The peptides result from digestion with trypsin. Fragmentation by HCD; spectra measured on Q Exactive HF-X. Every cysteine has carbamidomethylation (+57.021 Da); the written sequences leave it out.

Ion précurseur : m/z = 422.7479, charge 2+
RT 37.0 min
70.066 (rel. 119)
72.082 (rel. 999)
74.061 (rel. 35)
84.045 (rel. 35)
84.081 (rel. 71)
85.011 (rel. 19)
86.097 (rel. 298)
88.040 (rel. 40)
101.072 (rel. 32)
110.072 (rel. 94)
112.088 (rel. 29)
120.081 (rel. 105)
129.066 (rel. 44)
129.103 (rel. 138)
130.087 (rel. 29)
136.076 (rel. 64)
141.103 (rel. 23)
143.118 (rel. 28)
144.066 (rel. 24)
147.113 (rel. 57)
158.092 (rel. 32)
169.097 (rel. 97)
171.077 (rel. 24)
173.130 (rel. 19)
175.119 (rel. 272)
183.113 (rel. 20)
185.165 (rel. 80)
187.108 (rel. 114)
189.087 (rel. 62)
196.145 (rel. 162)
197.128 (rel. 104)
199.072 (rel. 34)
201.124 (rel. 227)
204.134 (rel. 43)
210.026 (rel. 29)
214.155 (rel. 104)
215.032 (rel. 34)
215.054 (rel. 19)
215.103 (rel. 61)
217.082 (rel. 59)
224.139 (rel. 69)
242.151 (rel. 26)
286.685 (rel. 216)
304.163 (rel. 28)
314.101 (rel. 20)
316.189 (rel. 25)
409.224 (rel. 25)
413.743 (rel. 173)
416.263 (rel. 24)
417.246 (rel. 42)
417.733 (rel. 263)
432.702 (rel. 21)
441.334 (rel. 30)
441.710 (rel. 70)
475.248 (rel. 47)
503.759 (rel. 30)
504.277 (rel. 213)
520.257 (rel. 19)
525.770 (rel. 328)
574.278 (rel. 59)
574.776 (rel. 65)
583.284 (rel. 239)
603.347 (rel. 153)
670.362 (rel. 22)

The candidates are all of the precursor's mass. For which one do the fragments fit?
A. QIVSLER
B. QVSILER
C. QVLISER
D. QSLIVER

Candidate A: QIVSLER. b and y ion matches: 6 for A, 3 for B, 3 for C and 2 for D.

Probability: 0.98
Interpreted peaks: 72.082 imm V, 86.097 imm L/I, 175.119 y1, 201.124 int(SL), 504.277 y4, 413.743 precursor-H2O++, 603.347 y5, 187.108 int(VS), 214.155 a2, 169.097 int(VS-H2O), 224.139 b2-H2O, 417.246 y3, 84.045 imm E-H2O, 158.092 y1-NH3, 101.072 a1, 112.088 imm R-NH3, 304.163 y2, 242.151 b2, 183.113 int(SL-H2O), 173.130 int(SL-CO)